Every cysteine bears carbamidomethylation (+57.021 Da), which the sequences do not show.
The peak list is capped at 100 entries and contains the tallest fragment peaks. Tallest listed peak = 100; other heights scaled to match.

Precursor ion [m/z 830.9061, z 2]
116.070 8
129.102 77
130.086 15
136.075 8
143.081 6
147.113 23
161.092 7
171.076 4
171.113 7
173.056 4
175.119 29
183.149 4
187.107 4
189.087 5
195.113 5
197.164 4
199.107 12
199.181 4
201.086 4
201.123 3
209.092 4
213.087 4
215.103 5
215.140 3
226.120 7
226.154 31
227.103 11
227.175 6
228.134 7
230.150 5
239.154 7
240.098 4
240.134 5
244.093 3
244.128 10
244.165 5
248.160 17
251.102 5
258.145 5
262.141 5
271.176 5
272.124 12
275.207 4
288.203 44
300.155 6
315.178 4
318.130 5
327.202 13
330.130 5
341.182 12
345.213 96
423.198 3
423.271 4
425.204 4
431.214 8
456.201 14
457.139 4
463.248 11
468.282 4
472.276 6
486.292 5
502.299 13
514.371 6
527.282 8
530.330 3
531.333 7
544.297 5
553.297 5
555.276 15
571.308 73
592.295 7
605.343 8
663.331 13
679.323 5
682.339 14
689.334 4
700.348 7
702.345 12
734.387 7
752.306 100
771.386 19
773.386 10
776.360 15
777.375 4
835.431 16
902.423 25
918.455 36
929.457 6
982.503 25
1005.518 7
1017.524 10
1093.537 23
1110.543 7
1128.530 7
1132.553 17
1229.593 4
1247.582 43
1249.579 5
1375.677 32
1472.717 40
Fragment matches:
y1 147.11
y2 248.16
y3 345.21
y5 571.31
y6 700.35
y7 771.39
y8 918.46
y9 1017.52
y10 1132.55
y11 1247.58
y12 1375.68
y13 1472.72
b2 189.09
y1-H2O 129.10
y1-NH3 130.09
y2-H2O 230.15
y3-H2O 327.20
y5-H2O 553.30
y6-H2O 682.34
b2-H2O 171.08
a2 161.09
a3 258.15
internal DDV 330.13
internal PKD 341.18
internal PEPT 425.20
internal PKDDV 555.28
internal PKDDVF 702.35
Leading candidate: STPKDDVFAEPEPTK
P(correct): 0.99
Also possible: nothing close
Mods: none
Formula: C73H113N17O27
Calculated mass: 1659.7992 Da
Bonds covered: 12 of 14
Protein match: Putative mitochondrial import receptor subunit tom40 (G4VRE1)
Precursor neutral mass: 1659.798 Da
Specificity: one end was not made by the enzyme

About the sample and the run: This sample is of Schistosoma mansoni origin. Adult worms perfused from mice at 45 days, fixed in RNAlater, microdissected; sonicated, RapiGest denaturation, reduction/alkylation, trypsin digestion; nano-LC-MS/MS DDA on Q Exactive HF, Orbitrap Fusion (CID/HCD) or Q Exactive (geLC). Sample details: material: male posterior third (back end); time: adult, 45 days after mouse infection; sex: male. Enzymatic digestion was performed using trypsin.